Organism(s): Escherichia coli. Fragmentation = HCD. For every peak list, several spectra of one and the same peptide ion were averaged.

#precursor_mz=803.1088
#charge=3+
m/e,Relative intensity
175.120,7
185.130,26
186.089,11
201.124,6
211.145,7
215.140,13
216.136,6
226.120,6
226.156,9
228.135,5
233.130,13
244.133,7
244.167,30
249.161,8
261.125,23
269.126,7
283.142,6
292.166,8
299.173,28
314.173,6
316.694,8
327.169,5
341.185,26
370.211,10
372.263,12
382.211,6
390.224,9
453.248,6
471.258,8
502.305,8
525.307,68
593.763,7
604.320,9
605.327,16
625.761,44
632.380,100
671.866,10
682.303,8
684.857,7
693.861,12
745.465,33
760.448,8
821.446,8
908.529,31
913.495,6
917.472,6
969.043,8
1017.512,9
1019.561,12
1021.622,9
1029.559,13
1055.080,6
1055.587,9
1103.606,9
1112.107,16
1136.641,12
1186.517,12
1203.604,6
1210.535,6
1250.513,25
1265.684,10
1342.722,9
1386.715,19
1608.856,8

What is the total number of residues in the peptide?
Its length is 21 residues.

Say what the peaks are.
185.130  b2
186.089  int(NA)
201.124  int(LS)
211.145  int(LP)
215.140  int(TL)
216.136  int(SK)
226.156  y2-H2O
228.135  int(IN)
233.130  int(PY-CO)
244.167  y2
261.125  int(PY)
292.166  int(YK)
299.173  b3
316.694  y5++
370.211  b4
372.263  y3
453.248  b5-H2O
471.258  b5
502.305  int(LPYK)
632.380  y5
684.857  b13-H2O++
693.861  b13++
745.465  y6
908.529  y7
969.043  y16++
1019.561  y17++
1021.622  y8
1029.559  b10
1055.080  y18++
1055.587  y18++ M+1
1112.107  y19++
1136.641  y9
1265.684  y10
1386.715  b13
1608.856  y13

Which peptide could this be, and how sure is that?
AINATLSKTELEDLYLPYKPK
Match probability: 0.99

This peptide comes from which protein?
Protein YhgF (yhgF, P46837), residues 90 to 110.